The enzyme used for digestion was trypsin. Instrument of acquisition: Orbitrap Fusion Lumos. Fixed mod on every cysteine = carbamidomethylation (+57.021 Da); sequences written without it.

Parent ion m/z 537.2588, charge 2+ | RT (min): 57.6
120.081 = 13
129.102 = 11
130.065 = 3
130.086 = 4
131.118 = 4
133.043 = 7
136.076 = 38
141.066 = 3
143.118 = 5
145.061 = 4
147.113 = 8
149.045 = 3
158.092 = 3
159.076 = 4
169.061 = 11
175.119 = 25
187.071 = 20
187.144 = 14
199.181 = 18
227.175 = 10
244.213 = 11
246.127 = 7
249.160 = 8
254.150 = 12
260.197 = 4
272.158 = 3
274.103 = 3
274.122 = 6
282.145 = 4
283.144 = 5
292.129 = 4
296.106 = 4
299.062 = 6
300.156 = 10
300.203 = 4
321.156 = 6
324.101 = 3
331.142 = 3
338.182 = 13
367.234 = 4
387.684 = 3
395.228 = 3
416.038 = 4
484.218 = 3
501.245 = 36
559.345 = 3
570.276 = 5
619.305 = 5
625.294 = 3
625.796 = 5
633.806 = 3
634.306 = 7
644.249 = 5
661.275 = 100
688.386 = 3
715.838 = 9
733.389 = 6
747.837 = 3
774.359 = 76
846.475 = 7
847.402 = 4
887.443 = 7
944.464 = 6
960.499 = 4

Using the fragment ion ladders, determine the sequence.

Precursor m/z = 537.2588, charge = 2+, neutral mass = 1072.503 Da.

The y-ion series, read from the C-terminus, with a start of 19.018 (water plus a proton):
y1 175.119: +156.101 = R
y2 338.182: +163.063 = Y
y3 501.245: +163.063 = Y
y4 661.275: +160.030 = C(+57.02)
y5 774.359: +113.084 = L/I
y6 887.443: +113.084 = L/I
y7 944.464: +57.021 = G
End of the y ladder to MH+: 129.05 = E

We read the b series from the N-terminus, starting from a proton (1.007):
b? 187.071: +186.064 = a gap that may be W, or A + D, or E + G (this step gives no order)
b? 300.156: +113.085 = L/I

With a calculated mass of 1072.501 Da, EGILCYYR is the matched peptide. These steps cannot tell L from I.

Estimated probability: 0.99
Peaks accounted for: 175.119 -> y1 +R, 338.182 -> y2 +Y, 501.245 -> y3 +Y, 661.275 -> y4 +C, 331.142 -> y4²⁺, 774.359 -> y5 +L, 387.684 -> y5²⁺, 887.443 -> y6 +I, 944.464 -> y7 +G, 187.071 -> b2 +EG, 300.156 -> b3 +I, 158.092 -> y1-NH3, 321.156 -> y2-NH3, 484.218 -> y3-NH3, 644.249 -> y4-NH3, 169.061 -> b2-H2O, 282.145 -> b3-H2O, 395.228 -> b4-H2O, 159.076 -> a2, 272.158 -> a3, 199.181 -> int(IL-CO), 227.175 -> int(IL), 246.127 -> int(LC-CO), 274.122 -> int(LC), 296.106 -> int(CY-CO), 324.101 -> int(CY), 133.043 -> immonium C(cam), 136.076 -> immonium Y